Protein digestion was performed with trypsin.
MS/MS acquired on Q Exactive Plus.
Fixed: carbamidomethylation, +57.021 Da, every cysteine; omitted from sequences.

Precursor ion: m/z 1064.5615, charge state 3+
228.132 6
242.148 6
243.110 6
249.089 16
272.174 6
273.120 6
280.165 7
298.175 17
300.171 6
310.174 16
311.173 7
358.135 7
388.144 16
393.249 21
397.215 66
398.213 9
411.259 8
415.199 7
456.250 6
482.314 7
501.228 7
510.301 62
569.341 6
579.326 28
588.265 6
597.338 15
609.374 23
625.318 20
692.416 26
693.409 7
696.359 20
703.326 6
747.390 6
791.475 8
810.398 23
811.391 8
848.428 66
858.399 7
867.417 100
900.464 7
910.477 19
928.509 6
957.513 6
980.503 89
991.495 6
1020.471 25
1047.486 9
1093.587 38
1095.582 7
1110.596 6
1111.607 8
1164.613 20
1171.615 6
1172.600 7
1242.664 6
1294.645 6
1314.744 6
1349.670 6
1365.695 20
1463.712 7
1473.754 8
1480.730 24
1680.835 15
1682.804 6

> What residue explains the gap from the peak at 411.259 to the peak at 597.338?
Here the gap is 186.079, a match for tryptophan (W) with its residue mass of 186.079.

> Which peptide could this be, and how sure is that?
SLPLWIVSMTLAAQSIDSNAILGNADLSYK (prob. 99%)

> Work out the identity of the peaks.
243.110 [GNA internal], 272.174 [LW-CO internal], 273.120 [SNA internal], 280.165 [b3-H2O], 298.175 [b3], 300.171 [LW internal], 310.174 [y2], 358.135 [GNAD internal], 388.144 [DSNA internal], 393.249 [b4-H2O], 411.259 [b4], 569.341 [a5], 579.326 [b5-H2O], 597.338 [b5], 609.374 [PLWIV internal], 625.318 [y5], 692.416 [b6-H2O], 696.359 [y6], 791.475 [b7-H2O], 810.398 [y7], 867.417 [y8], 980.503 [y9], 1093.587 [y10], 1110.596 [b10-H2O], 1111.607 [b10-H2O+i], 1164.613 [y11], 1365.695 [y13], 1463.712 [y14-NH3], 1480.730 [y14], 1680.835 [y16]

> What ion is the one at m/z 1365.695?
The ion at m/z 1365.695 is y13, corresponding to the last 13 residues (SNAILGNADLSYK), charge 1+.

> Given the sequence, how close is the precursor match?
Computed m/z 1064.5601, giving +1.3 ppm error.

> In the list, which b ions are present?
b3, b4 and b5.

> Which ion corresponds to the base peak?
mz=867.417; ion=y8; description=the last 8 residues (GNADLSYK), charge 1+